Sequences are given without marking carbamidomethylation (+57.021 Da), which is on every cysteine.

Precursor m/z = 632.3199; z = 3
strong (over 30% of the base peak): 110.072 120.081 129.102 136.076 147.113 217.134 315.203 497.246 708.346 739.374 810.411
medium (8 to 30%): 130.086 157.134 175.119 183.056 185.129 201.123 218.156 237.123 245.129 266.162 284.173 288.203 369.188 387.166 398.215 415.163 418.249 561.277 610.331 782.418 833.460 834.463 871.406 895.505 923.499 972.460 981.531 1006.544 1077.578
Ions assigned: 147.113: y1 +K, 284.173: y2 +H, 398.215: y3 +N, 561.277: y4 +Y, 708.346: y5 +F, 871.406: y6 +Y, 972.460: y7 +T, 369.188: b3 +RPD, 497.246: b5 +GA, 610.331: b6 +I, 739.374: b7 +E, 810.411: b8 +A, 923.499: b9 +L, 129.102: y1-H2O, 130.086: y1-NH3, 266.162: y2-H2O, 782.418: a8, 895.505: a9, 157.134: internal-AI-CO, 185.129: internal-AI, 110.072: immonium H, 120.081: immonium F, 136.076: immonium Y
Best hit: RPDGAIEALTYFYNHK, secure
Calculated mass: 1893.9373 Da; Backbone bonds with an ion: 12 of 15; Source protein: SET and MYND domain-containing protein 4 isoform X1 (LOC118262010, A0A9R0CTM2); Position in protein: 31-46; Organism: Spodoptera frugiperda

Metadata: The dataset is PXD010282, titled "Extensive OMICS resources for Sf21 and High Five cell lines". Species in the dataset: Spodoptera frugiperda and Trichoplusia ni. Sample details: strain: Sf21; material: cells; extract: tryptic peptides, high pH reversed-phase prefractionated; method: MaxQuant Andromeda peak list, HCD FTMS. Proteolysis: trypsin. Fragment m/z values are singly charged equivalents where a charge could be assigned, and as recorded otherwise.